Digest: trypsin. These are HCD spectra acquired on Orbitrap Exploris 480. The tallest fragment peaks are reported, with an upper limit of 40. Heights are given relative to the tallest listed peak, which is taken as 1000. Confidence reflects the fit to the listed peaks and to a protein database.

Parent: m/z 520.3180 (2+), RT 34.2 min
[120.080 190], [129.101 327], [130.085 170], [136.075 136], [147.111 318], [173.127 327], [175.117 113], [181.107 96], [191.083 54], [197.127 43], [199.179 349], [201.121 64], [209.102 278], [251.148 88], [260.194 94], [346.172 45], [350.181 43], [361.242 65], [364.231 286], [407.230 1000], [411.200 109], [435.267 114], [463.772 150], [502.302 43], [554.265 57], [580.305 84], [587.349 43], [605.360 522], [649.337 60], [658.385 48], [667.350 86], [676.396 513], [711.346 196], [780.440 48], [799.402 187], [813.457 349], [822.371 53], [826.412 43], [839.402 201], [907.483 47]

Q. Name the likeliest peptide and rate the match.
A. LLHAPFTLK
Match probability: 0.99

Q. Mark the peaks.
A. {"120.080": "imm(F)", "129.101": "y_1-H2O", "130.085": "y_1-NH3", "147.111": "y_1", "181.107": "int(HA-CO)", "199.179": "a_2", "209.102": "int(HA)", "251.148": "int(LH)", "260.194": "y_2", "346.172": "int(PFT)", "361.242": "y_3", "364.231": "b_3", "407.230": "y_7(2+)", "435.267": "b_4", "463.772": "y_8(2+)", "587.349": "y_5-H2O", "605.360": "y_5", "658.385": "y_6-H2O", "676.396": "y_6", "780.440": "b_7", "813.457": "y_7"}

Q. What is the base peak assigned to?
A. The m/z 407.230 peak is y_7(2+), meaning the last 7 residues (HAPFTLK), charge 2+.

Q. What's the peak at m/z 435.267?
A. Ion: b_4. m/z: 435.267. Corresponds to the first 4 residues (LLHA), charge 1+.

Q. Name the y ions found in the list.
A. y1, y2, y3, y5, y6, y7 and y8.

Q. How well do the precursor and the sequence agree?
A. Calculated m/z 520.3186 implies an error of -1.1 ppm.